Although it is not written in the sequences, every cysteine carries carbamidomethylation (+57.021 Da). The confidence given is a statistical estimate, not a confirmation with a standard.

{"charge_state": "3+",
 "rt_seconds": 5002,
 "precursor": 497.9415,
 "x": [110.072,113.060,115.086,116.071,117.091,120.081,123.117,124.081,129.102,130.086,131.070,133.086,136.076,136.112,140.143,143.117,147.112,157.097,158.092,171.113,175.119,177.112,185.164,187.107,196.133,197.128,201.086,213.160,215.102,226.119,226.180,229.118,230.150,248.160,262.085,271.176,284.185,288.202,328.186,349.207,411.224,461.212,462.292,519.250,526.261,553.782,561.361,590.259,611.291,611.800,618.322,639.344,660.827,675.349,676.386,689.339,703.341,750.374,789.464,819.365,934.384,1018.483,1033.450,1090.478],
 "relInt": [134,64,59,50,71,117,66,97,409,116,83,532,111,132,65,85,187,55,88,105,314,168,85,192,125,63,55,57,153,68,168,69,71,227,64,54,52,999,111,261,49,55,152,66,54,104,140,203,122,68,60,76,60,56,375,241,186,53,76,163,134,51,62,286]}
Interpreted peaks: 147.112 = y1 +K | 248.160 = y2 +T | 349.207 = y3 +T | 462.292 = y4 +L | 561.361 = y5 +V | 676.386 = y6 +D | 789.464 = y7 +I | 262.085 = b2 +M[+15.9949]N | 461.212 = b4 +KA | 590.259 = b5 +E | 703.341 = b6 +L | 129.102 = y1-H2O | 130.086 = y1-NH3 | 230.150 = y2-H2O | 116.071 = y2-NH3²⁺ | 526.261 = b5-CH4SO | 639.344 = b6-CH4SO | 675.349 = a6 | 328.186 = int(IDV)
What it could be:
1. M[+15.9949]NKAELIDVLTTK (confidence 0.99)
Mods: oxidation on M1
Molecular formula: C64H114N16O22S
Precursor error: +0.8 ppm
Share of listed intensity explained: 32%
Bonds covered: 10 of 12
Protein match: DNA-binding protein HupB (hup, Q9ZHC5)
Residues: 1-13
Neutral mass: 1490.803 Da
Order taken from the database: M1-N2, K3-A4

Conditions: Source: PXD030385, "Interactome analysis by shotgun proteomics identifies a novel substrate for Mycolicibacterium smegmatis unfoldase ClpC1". Taxon: Mycolicibacterium smegmatis MC2 155. Experimental condition: strain: MC2155; treatment: anti-FLAG co-immunoprecipitation. Proteolytic enzyme: trypsin. The measurements were made on Q Exactive.